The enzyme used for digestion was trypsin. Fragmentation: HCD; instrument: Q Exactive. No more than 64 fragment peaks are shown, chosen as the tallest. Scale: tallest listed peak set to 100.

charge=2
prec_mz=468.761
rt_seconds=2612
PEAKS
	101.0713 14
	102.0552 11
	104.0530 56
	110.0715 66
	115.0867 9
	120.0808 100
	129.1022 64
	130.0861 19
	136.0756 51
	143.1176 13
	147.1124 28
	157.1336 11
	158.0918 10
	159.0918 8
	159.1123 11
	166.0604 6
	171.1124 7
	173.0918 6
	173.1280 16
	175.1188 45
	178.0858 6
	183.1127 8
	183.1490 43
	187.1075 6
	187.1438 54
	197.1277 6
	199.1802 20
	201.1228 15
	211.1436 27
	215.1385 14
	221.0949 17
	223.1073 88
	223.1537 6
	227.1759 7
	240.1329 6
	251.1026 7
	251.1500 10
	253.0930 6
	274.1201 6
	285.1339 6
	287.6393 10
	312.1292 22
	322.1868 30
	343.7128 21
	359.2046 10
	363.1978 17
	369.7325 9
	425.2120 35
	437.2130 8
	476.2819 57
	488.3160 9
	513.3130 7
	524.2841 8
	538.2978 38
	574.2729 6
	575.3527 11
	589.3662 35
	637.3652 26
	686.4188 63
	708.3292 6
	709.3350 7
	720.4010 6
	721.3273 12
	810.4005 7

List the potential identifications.
1) SYPLLSTR, probability 98%

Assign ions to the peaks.
223.1073 [a2], 686.4188 [y6], 476.2819 [y4], 136.0756 [immonium Y], 175.1188 [y1], 589.3662 [y5], 343.7128 [y6^2], 363.1978 [y3], 158.0918 [y1-NH3], 251.1026 [b2]

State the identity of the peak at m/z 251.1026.
Peak at m/z 251.1026, assigned b2: the first 2 residues (SY), charge 1+.